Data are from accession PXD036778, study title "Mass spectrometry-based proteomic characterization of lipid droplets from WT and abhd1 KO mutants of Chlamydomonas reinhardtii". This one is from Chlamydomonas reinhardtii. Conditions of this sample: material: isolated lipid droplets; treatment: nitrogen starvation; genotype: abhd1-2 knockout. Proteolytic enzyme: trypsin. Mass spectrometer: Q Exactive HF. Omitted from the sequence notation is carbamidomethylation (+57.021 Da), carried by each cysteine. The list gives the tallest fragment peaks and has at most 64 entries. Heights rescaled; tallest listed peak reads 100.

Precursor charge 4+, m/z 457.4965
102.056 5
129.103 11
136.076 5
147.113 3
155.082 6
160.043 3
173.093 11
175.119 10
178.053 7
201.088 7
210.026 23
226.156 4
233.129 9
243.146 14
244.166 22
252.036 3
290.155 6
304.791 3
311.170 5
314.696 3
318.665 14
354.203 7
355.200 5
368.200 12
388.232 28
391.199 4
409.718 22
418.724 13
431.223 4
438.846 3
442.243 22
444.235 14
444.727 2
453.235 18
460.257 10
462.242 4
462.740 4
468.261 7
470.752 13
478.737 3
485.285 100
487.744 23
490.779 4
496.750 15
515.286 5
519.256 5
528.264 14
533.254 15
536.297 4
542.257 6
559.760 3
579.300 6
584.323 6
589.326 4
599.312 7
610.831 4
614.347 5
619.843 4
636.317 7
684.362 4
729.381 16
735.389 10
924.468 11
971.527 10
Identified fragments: 147.113: y1 +K, 244.166: y2 +P, 515.286: y5 +AAE, 614.347: y6 +V, 729.381: y7 +D, 971.527: y10 +GGK, 584.323: y12++ +PV, 619.843: y13++ +A, 201.088: b2 +AE, 129.103: y1-H2O, 226.156: y2-H2O, 355.200: y3-H2O, 610.831: y13-H2O++, 173.093: a2, 102.056: imm E, 136.076: imm Y
Sequences that fit:
#1 AEPYKAPVGGKDVAAEPK	99%
Mods: none; Formula: C82H131N21O26; Precursor error: -0.3 ppm; Intensity explained: 19%; Bonds covered: 9 of 17; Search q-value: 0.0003; Organism: Chlamydomonas reinhardtii; Order not fixed by the main ion series: A1-E2, P3-K5, P7-V8, G9-K11, A14-E16